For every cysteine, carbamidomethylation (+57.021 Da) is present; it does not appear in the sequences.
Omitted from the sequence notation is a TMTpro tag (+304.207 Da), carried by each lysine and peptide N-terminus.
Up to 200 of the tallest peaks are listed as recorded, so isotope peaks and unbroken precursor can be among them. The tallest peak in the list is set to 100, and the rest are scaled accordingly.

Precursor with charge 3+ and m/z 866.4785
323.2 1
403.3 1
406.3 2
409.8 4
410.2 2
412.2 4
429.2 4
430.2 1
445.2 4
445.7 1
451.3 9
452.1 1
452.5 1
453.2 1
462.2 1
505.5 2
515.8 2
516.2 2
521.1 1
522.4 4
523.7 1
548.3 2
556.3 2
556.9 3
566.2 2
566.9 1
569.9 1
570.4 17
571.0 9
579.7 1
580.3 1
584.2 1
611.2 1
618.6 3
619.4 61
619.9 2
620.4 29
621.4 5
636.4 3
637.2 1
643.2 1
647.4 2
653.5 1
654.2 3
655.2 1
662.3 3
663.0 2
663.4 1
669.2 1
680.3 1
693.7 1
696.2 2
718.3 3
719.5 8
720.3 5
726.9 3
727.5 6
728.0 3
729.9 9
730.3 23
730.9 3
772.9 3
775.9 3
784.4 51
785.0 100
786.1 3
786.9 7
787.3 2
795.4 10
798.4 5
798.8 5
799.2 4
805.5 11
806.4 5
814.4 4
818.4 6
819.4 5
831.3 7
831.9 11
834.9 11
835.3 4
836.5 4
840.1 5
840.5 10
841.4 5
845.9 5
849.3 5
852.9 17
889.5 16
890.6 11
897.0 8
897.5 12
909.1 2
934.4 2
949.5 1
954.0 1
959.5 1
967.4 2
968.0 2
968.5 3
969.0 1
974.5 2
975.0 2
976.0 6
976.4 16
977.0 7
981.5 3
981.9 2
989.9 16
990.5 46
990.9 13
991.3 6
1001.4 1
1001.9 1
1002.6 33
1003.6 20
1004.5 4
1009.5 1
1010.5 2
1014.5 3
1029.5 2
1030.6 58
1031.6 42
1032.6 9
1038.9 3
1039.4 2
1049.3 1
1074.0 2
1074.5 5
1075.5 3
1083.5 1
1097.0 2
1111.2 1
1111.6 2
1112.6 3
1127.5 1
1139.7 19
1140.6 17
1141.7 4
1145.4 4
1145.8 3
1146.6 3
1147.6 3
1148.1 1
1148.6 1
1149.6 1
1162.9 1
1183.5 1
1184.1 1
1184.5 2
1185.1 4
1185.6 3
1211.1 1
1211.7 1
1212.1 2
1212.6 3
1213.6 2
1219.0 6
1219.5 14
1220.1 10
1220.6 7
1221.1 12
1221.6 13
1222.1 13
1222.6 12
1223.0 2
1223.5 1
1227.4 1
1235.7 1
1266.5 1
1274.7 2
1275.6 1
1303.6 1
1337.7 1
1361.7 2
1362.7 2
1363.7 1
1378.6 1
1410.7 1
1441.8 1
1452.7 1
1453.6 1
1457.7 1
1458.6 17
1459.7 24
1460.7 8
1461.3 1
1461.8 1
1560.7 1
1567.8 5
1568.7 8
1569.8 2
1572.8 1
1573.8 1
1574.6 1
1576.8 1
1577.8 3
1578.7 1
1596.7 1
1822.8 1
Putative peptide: TVDVVALHPSEDPQWPAK, probability 0.99
PTMs: only the fixed ones
Molecular formula: C106[13C]14H187N25[15N]4O34
Matched intensity: 40%
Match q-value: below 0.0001
Protein match: Acireductone dioxygenase (mtnD, A0A291Q4U7)
Position in protein: 73-90
Labelled peaks: 451.3 y(1); 522.4 y(2); 619.4 y(3); 805.5 y(4); 1030.6 y(6); 1361.7 y(9); 1458.6 y(10); 730.3 y(10)++; 798.4 y(11)++; 719.5 b(4); 818.4 b(5); 889.5 b(6); 1002.6 b(7); 1139.7 b(8); 726.9 b(11)++; 1567.8 b(12); 784.4 b(12)++; 897.0 b(14)++; 990.5 b(15)++; 1577.8 y(11)-H2O; 570.4 b(8)++ or y(12)+++; 720.3 b(4) isotope; 806.4 y(4) isotope; 1003.6 b(7) isotope; 1031.6 y(6) isotope; 1140.6 b(8) isotope; 1362.7 y(9) isotope; 1578.7 y(11)-H2O isotope

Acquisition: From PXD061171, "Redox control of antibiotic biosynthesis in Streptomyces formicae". The material is from Streptomyces formicae. Conditions of this sample: material: whole-cell biomass; medium: SFM agar; time: 5 days growth. Proteolysis: trypsin. Note that the data were acquired on Orbitrap Eclipse with CID fragmentation. The fragment scans are low resolution (about ±0.5 m/z).